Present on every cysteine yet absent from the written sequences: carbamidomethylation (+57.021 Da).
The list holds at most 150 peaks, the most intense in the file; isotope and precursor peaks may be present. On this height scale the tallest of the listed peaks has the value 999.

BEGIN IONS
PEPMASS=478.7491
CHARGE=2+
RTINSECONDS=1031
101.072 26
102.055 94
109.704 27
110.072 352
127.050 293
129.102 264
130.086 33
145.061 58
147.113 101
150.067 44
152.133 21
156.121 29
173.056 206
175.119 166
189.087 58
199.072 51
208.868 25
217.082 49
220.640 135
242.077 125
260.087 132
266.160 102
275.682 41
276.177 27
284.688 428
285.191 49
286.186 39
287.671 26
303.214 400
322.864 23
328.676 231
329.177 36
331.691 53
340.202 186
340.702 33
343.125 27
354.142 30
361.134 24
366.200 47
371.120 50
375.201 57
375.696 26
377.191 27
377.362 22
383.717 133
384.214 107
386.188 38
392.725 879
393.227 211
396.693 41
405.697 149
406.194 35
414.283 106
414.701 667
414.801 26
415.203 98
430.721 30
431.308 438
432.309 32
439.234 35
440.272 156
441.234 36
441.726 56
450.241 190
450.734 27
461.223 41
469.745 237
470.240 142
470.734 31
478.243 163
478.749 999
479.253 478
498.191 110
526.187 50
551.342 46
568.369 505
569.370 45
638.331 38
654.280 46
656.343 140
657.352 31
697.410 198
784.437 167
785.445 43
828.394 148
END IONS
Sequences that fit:
1. GDSEHKRK (almost certain)
Modified residues: none; Calculated mass: 955.4835 Da; Precursor error: +0.1 ppm; Intensity explained: 73%; Bonds covered: 7 of 7; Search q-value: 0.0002; Precursor neutral mass: 955.484 Da
Marked peaks: 478.749 precursor^2, 392.725 y6^2, 568.369 y4, 479.253 precursor^2 iso1, 431.308 y3, 284.688 y4^2, 303.214 y2, 110.072 Imm-H, 129.102 y1-18, 469.745 precursor-18^2, 393.227 y6^2 iso1, 173.056 b2, 697.410 y5, 450.241 y7^2, 340.202 y5-18^2, 784.437 y6, 405.697 b7^2, 470.240 precursor-17^2, 383.717 y6-18^2, 260.087 b3, 242.077 b3-18, 498.191 a5, 384.214 y6-17^2, 414.283 y3-17, 266.160 internal-HK, 147.113 y1, 102.055 Imm-E, 189.087 internal-SE-28, 145.061 a2, 441.726 y7-17^2, 199.072 internal-SE-18, 371.120 b4-18, 526.187 b5, 285.191 y4^2 iso1, 217.082 internal-SE, 654.280 b6, 551.342 y4-17, 569.370 y4 iso1, 785.445 y6 iso1, 396.693 b7-18^2, 286.186 y2-17, 441.234 y7-18^2, 406.194 b7^2 iso1, 130.086 y1-17, 340.702 y5-18^2 iso1, 432.309 y3 iso1, 354.142 internal-SEH, 276.177 y4-17^2

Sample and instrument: Sample origin: Homo sapiens. The sample: run type: fraction series; material: kidney cortex biopsy, pooled; fraction: gel slice 04. Peptides were produced with trypsin as the protease. Instrument used: Q Exactive HF.